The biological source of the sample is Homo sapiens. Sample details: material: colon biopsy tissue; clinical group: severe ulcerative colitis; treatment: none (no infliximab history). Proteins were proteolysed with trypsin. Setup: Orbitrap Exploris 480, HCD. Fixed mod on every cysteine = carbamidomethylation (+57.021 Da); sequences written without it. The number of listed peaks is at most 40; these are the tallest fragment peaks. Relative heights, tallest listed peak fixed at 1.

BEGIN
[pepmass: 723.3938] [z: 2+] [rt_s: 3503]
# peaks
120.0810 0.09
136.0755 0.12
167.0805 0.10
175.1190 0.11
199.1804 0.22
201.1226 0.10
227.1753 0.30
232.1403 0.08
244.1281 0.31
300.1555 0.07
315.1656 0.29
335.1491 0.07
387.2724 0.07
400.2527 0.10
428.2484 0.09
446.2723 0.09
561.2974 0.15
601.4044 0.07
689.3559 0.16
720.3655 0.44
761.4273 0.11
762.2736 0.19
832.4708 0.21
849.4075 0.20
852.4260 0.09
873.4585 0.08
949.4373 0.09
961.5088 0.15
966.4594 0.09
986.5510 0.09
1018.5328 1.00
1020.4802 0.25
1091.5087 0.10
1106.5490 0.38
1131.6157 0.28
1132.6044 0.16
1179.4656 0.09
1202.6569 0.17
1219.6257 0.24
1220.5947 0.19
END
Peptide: SGVALGEACTIVLR
Probability: 99%
Explained intensity: 42%; Neutral mass: 1444.773 Da; Specificity: one end was not made by the enzyme; Order taken from the database: S1-V3, T10-I11, V12-L13
Assigned peaks:
  175.1190 y1
  387.2724 y3
  601.4044 y5
  761.4273 y6
  832.4708 y7
  961.5088 y8
  1018.5328 y9
  1131.6157 y10
  1202.6569 y11
  244.1281 b3
  315.1656 b4
  428.2484 b5
  400.2527 a5
  300.1555 int LGE